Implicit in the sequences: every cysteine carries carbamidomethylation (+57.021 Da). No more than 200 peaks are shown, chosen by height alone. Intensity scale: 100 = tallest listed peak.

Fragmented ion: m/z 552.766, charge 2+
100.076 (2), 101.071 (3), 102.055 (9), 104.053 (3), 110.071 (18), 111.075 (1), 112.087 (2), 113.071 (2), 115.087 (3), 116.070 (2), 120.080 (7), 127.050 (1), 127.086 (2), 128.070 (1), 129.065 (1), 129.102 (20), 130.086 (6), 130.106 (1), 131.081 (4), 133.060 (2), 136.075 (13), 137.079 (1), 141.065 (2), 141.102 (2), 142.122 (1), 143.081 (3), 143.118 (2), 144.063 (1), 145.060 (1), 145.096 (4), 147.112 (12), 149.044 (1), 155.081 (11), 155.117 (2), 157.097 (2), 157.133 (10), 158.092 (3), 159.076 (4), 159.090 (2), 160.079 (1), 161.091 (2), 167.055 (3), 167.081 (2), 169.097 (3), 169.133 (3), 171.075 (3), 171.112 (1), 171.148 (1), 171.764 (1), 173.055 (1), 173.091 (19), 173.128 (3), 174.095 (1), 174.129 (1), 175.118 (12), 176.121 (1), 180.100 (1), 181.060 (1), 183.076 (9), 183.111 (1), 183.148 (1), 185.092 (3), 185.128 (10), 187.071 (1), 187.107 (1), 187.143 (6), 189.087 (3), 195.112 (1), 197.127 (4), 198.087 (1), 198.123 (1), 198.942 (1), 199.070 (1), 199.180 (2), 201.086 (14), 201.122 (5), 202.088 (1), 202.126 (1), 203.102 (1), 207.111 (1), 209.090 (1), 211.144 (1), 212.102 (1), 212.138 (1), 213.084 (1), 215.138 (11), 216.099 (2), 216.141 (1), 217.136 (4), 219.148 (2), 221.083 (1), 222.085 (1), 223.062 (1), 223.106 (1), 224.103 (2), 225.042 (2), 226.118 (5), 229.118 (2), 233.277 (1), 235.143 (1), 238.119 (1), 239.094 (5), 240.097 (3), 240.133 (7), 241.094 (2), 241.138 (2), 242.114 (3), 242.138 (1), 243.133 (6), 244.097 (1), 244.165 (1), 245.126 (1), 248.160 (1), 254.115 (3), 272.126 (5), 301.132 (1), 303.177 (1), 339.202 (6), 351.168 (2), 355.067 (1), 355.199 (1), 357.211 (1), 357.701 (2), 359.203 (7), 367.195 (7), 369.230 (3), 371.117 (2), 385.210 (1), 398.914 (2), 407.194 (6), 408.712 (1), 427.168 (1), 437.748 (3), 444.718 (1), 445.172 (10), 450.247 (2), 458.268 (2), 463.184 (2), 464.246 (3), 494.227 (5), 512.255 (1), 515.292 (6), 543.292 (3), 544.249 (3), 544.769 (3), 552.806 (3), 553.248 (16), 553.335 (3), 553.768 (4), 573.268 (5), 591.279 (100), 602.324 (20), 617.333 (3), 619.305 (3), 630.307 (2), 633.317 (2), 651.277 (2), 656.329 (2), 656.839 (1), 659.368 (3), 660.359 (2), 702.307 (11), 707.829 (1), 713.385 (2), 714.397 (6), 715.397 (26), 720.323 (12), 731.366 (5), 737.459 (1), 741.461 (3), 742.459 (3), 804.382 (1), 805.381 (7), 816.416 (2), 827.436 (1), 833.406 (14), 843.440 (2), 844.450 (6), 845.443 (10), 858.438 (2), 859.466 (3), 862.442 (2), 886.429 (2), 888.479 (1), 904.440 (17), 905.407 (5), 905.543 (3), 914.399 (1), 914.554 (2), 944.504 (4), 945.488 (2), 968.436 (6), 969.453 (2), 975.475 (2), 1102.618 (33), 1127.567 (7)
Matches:
1. EAALEPSMEK: secure
Modified residues: none | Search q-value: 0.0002 | Source protein: Growth hormone-inducible transmembrane protein (GHITM, Q9H3K2) | Location: 64-73 | Neutral mass: 1103.517 Da | Order not fixed by the main ion series: M8-E9
Matched peaks: y1 147.11, y3 407.19, y4 494.23, y5 591.28, y6 720.32, y7 833.41, y8 904.44, y9 975.48, b2 201.09, b3 272.13, b4 385.21, y1-H2O 129.10, y1-NH3 130.09, y5-H2O 573.27, y6-H2O 702.31, y8-H2O 886.43, b2-H2O 183.08, b3-H2O 254.12, b4-H2O 367.20, a1 102.06, a2 173.09, a4 357.21, precursor-NH3²⁺ 544.25, int(EPSM) 445.17, imm M 104.05, y1-H2O+i 130.11, a2+i 174.10, b2+i 202.09

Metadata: The sample is from Homo sapiens. Protease: trypsin. The instrument used was Q Exactive. Where isotope peaks gave a fragment's charge, it was converted to its singly charged m/z.